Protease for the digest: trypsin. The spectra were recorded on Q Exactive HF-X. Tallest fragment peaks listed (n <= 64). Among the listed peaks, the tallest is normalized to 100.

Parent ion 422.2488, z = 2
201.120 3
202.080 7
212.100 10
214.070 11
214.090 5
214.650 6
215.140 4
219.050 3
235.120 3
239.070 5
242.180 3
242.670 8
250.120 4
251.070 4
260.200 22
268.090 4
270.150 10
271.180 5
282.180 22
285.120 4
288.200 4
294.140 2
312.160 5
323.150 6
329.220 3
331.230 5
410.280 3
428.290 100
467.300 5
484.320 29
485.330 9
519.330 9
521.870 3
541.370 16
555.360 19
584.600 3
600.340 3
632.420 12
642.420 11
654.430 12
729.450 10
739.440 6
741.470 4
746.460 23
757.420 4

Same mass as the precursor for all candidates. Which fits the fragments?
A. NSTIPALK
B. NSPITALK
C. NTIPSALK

Best fit: A

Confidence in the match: firm
Marked peaks:
- 260.200: y2
- 331.230: y3
- 428.290: y4
- 214.650: y4++
- 541.370: y5
- 642.420: y6
- 729.450: y7
- 202.080: b2
- 285.120: b3-H2O
- 215.140: internal TI
- 282.180: internal IPA